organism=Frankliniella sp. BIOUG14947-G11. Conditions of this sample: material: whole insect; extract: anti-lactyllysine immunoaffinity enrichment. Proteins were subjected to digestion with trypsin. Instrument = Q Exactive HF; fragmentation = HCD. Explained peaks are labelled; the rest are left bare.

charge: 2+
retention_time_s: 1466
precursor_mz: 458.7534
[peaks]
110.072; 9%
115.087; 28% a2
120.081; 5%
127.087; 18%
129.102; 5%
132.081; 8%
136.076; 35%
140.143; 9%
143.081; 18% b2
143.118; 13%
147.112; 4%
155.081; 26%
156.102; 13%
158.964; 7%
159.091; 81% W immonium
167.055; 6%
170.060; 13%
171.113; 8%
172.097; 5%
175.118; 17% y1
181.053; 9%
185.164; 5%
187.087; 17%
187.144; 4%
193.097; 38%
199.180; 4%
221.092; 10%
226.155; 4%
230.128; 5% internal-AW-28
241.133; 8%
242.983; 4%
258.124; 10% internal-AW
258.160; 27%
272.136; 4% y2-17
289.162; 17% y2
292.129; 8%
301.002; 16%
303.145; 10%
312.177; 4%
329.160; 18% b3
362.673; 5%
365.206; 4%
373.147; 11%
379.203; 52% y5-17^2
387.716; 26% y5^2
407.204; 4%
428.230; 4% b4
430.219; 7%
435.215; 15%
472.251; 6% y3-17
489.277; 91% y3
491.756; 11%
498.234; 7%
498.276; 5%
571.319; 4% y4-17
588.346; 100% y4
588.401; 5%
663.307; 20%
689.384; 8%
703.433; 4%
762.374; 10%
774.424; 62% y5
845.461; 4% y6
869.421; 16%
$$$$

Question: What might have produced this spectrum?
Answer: AAWVK(lac)NR (good, 90%)

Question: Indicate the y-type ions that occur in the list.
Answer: y1, y2, y3, y4, y5 and y6.

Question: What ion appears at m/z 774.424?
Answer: The peak at m/z 774.424 is y5: the last 5 residues (WVKNR), charge 1+.

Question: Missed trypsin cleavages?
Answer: Missed sites: 0.

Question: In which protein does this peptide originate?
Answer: Chitinase-like protein Idgf4 (LOC113205255, A0A9C6U7Z1, Frankliniella occidentalis), residues 393 to 399; the same sequence is also encoded elsewhere (other genes: 1).